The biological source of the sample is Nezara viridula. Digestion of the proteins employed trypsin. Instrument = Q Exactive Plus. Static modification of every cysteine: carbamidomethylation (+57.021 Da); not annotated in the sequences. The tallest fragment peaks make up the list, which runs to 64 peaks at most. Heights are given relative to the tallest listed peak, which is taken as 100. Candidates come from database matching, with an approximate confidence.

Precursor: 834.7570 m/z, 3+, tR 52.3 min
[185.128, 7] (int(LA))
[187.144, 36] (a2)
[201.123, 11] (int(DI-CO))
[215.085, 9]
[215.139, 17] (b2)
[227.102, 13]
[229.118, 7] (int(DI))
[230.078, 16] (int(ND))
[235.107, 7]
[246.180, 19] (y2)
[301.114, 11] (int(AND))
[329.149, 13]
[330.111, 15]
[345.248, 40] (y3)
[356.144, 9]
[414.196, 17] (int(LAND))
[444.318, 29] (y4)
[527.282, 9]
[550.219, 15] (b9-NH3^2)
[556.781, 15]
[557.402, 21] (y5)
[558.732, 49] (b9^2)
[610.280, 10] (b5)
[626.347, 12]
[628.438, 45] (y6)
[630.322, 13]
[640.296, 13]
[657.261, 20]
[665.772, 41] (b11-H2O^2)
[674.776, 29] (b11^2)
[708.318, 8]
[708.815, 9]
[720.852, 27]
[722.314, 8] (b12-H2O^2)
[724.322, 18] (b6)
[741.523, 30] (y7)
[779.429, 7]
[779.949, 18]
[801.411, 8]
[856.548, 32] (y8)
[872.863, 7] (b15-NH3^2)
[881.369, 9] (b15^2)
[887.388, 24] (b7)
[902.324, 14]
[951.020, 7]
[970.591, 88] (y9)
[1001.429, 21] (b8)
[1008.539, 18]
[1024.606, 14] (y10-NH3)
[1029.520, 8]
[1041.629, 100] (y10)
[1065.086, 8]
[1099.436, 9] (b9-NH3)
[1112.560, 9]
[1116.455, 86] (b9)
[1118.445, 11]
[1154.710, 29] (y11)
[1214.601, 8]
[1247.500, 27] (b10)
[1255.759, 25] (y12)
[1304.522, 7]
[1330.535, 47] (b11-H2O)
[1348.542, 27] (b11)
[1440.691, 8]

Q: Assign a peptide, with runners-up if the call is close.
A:
#1 TIEHENYNDMTLANDIALVVVK (99%)

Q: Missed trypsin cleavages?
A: No missed sites.

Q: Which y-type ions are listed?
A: y2, y3, y4, y5, y6, y7, y8, y9, y10, y11 and y12.